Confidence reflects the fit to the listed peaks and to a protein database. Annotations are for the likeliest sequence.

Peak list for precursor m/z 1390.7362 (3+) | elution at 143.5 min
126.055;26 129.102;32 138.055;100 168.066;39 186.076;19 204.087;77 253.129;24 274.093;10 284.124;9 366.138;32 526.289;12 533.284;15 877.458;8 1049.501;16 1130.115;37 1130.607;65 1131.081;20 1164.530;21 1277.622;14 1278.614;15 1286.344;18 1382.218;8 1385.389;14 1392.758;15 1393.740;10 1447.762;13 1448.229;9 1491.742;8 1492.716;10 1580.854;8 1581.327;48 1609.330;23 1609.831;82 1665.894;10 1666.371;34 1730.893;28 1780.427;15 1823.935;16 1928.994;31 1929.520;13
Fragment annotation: y20++ at 1130.12, y20++ M+1 at 1130.61, y12 at 1392.76, b15-H2O at 1447.76, y29++ at 1580.85, y31++ at 1665.89
Proposed sequence: [Formyl]-TGKPLSVELGPGIMGAIFDGIQRPLSDISSQTQSIYIPR (prob. 25%)
Precursor neutral mass: 4169.187 Da

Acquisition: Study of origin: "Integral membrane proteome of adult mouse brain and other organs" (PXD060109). Taxon: Mus musculus. Sample conditions: genotype: wild type; material: kidney; extract: integral membrane fraction (carbonate-extracted); time: adult. enzyme=trypsin.